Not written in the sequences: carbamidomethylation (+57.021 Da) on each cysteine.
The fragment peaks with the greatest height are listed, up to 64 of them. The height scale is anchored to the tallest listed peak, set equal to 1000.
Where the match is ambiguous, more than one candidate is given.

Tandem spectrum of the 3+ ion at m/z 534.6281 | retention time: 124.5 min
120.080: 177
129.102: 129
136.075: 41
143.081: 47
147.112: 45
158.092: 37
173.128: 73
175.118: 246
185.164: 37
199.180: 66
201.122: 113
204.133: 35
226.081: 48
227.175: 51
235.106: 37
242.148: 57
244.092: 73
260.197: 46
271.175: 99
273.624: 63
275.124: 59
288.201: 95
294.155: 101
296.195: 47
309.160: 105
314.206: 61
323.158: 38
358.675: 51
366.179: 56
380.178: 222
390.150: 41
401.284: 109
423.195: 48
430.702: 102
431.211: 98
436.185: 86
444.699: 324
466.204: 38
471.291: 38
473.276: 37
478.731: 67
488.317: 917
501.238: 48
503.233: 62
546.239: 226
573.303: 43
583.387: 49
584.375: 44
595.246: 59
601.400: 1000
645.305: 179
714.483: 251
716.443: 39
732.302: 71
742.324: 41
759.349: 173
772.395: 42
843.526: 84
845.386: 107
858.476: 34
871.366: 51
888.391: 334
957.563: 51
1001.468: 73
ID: (carb)-IHHDVNELLSLLR
Certainty: 99%
Mods: carbamylation on the N-terminus; Monoisotopic mass: 1600.8685 Da; Mass error: -3.8 ppm; Explained intensity: 80%; Cleavages seen: 11 of 12; Protein match: Gamma-tubulin complex component 2 (TUBGCP2, Q9BSJ2); Species: Homo sapiens; Neutral mass: 1600.862 Da; Order taken from the database: I1-H2
Labelled peaks:
120.080: 177 (none)
129.102: 129 (a1)
136.075: 41 (none)
143.081: 47 (none)
147.112: 45 (none)
158.092: 37 (y1-NH3)
173.128: 73 (internal LS-CO)
175.118: 246 (y1)
185.164: 37 (none)
199.180: 66 (internal LL-CO)
201.122: 113 (internal LS)
204.133: 35 (none)
226.081: 48 (internal NE-H2O)
227.175: 51 (internal LL)
235.106: 37 (none)
242.148: 57 (none)
244.092: 73 (internal NE)
260.197: 46 (none)
271.175: 99 (y2-NH3)
273.624: 63 (b4++)
275.124: 59 (internal HH)
288.201: 95 (y2)
294.155: 101 (b2)
296.195: 47 (internal LLS-H2O)
309.160: 105 (none)
314.206: 61 (internal LLS)
323.158: 38 (b5++)
358.675: 51 (none)
366.179: 56 (none)
380.178: 222 (b6++)
390.150: 41 (internal HHD)
401.284: 109 (y3)
423.195: 48 (none)
430.702: 102 (none)
431.211: 98 (b3)
436.185: 86 (b7-NH3++)
444.699: 324 (b7++)
466.204: 38 (internal HDVN)
471.291: 38 (y4-NH3)
473.276: 37 (none)
478.731: 67 (none)
488.317: 917 (y4)
501.238: 48 (b8++)
503.233: 62 (none)
546.239: 226 (b4)
573.303: 43 (none)
583.387: 49 (y5-H2O)
584.375: 44 (y5-NH3)
595.246: 59 (none)
601.400: 1000 (y5)
645.305: 179 (b5)
714.483: 251 (y6)
716.443: 39 (none)
732.302: 71 (none)
742.324: 41 (b6-NH3)
759.349: 173 (b6)
772.395: 42 (none)
843.526: 84 (y7)
845.386: 107 (none)
858.476: 34 (none)
871.366: 51 (b7-NH3)
888.391: 334 (b7)
957.563: 51 (y8)
1001.468: 73 (b8)

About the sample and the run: Sample source (organism): Homo sapiens. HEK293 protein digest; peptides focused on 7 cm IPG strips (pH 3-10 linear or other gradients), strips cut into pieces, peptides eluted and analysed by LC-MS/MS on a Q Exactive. Experimental condition: run type: fraction series; strain: HEK293; material: cells; dose: 1 mg peptide; fraction: 03. Protease for the digest: trypsin. Spectra were acquired by HCD fragmentation.